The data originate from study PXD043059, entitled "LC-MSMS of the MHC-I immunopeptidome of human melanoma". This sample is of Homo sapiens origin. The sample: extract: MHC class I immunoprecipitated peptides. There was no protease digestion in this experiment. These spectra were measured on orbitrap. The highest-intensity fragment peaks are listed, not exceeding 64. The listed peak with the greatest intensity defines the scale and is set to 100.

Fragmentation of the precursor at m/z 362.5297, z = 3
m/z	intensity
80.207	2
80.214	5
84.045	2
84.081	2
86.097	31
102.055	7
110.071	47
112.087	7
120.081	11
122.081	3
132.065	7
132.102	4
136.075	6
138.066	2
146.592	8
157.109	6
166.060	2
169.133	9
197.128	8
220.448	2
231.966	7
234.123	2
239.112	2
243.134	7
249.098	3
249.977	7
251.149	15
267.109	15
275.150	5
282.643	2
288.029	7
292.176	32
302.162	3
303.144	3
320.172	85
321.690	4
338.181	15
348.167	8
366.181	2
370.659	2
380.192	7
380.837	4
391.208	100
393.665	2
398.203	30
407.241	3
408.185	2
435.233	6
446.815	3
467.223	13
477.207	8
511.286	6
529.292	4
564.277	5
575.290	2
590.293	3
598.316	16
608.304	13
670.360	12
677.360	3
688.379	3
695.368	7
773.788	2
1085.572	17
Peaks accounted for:
mz,ion
132.102,y1+
398.203,y3+
511.286,y4+
598.316,y5+
695.368,y6+
320.172,b2+
391.208,b3+
575.290,b5+
688.379,b6+
243.134,y2-H2O+
380.192,y3-H2O+
677.360,y6-H2O+
302.162,b2-H2O+
303.144,b2-NH3+
670.360,b6-H2O+
292.176,a2+
1085.572,precursor+
239.112,HE-CO internal
249.098,HE-H2O internal
251.149,LH internal
267.109,HE internal
338.181,SLH internal
435.233,PSLH internal
467.223,SLHE internal
564.277,PSLHE internal
84.045,immonium E-H2O
86.097,immonium L/I
102.055,immonium E
110.071,immonium H
112.087,immonium R-NH3
136.075,immonium Y
Peptide: RYAPSLHEL
Conf.: firm
Modifications: none; Monoisotopic mass: 1084.5665 Da; Precursor mass error: +0.7 ppm; Bonds covered: 6 of 8; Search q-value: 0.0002; Source protein: T-cell activation inhibitor, mitochondrial (TCAIM, Q8N3R3); Species: Homo sapiens; Precursor neutral mass: 1084.567 Da; Order not fixed by the main ion series: R1-Y2, H7-E8